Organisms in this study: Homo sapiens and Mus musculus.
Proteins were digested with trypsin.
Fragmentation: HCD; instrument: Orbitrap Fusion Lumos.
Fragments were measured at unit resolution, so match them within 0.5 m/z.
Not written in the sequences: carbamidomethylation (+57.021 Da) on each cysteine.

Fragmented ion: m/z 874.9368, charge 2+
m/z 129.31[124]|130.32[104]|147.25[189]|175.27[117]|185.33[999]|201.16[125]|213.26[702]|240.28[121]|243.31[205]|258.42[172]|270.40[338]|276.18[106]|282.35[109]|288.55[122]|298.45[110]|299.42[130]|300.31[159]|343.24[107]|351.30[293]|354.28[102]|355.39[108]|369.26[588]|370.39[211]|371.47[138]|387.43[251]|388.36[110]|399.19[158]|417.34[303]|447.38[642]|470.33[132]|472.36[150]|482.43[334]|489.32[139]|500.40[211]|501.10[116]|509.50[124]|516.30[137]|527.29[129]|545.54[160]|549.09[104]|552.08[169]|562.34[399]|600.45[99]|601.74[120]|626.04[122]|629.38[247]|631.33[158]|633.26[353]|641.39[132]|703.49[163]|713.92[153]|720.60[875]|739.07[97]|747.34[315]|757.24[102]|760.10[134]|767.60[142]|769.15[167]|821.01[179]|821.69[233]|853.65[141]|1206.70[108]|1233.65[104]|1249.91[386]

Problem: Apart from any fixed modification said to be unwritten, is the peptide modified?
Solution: Yes; carbamylation on K8.

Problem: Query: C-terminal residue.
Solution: Residue: lysine (K).

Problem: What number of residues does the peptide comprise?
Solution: 16 amino acid residues.

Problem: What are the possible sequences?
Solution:
1. VISSIEQK[Carbamyl]TSADGNEK | 0.90

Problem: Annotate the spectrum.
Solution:
185.33	a2
720.60	y7
213.26	b2
447.38	y4
369.26	b4-H2O
562.34	y5
1249.91	y11
633.26	y6
482.43	b5-H2O
387.43	b4
629.38	b6
821.69	y8
370.39	b4-H2O iso1
500.40	b5
147.25	y1
769.15	y14++
703.49	y7-NH3
300.31	b3
472.36	a5
282.35	b3-H2O
276.18	y2

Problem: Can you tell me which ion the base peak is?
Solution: The ion observed at m/z 185.33 is a2. It represents the first 2 residues (VI), charge 1+, minus CO.

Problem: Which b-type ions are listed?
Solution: b2, b3, b4, b5 and b6.